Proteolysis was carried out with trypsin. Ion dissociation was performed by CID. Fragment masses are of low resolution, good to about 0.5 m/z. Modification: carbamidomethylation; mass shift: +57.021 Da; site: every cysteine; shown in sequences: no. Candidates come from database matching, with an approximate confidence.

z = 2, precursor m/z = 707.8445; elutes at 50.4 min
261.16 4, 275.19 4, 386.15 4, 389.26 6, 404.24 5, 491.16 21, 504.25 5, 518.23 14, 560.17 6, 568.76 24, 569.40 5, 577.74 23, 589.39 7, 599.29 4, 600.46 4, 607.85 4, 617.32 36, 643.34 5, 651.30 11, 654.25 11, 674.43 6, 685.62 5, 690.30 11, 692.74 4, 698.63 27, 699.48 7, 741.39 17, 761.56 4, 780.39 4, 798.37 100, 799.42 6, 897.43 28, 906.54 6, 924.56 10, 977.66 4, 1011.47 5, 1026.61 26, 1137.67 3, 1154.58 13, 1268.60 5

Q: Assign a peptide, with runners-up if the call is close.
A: IFQEVGSYSEQK
Match confidence: 0.99
Competing matches: none found

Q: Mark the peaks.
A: b2 261.16, y2 275.19, y3-H2O 386.15, b3 389.26, y3 404.24, y4 491.16, b4 518.23, y10-H2O^2 568.76, y10^2 577.74, a5 589.39, b5-H2O 599.29, b5 617.32, y11^2 651.30, y5 654.25, b6 674.43, precursor-H2O^2 698.63, y6 741.39, b7 761.56, y7-H2O 780.39, y7 798.37, y7 iso1 799.42, y8 897.43, b8-H2O 906.54, b8 924.56, b9 1011.47, y9 1026.61, y10-NH3 1137.67, y10 1154.58, b11 1268.60